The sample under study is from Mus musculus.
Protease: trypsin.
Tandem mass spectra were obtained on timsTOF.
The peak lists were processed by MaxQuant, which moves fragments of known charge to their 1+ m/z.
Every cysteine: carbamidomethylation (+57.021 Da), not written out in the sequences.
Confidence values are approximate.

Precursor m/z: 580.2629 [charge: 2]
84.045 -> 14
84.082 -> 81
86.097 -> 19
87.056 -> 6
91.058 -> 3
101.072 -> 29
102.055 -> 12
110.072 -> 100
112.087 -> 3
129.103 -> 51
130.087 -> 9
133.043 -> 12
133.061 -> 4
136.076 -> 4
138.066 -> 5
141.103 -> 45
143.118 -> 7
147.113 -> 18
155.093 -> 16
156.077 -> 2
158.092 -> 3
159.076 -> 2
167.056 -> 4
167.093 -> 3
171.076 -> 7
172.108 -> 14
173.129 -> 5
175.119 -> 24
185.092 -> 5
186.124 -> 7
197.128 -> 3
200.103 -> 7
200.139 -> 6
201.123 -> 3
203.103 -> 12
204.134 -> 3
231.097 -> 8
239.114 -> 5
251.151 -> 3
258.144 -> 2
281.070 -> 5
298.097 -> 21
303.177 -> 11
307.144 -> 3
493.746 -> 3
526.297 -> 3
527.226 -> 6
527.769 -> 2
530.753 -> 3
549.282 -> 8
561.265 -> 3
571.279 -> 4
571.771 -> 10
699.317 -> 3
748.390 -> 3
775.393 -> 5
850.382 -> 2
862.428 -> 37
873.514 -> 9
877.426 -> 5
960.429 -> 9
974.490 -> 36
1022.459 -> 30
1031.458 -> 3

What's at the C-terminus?
Arginine, written R.

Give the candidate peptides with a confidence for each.
HCSTLEEQR
Probability: 0.99

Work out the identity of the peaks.
immonium E-H2O: 84.05
immonium L/I: 86.10
immonium Q: 101.07
immonium E: 102.06
immonium H: 110.07
immonium R-NH3: 112.09
immonium C(cam): 133.04
y1-NH3: 158.09
y1: 175.12
b2: 298.10
y2: 303.18
y4: 561.27
y6: 775.39
y7: 862.43
y8: 1022.46

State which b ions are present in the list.
b2.

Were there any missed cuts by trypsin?
Count: 0.

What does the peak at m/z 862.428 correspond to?
The signal at m/z 862.428 corresponds to y7, namely the last 7 residues (STLEEQR), charge 1+.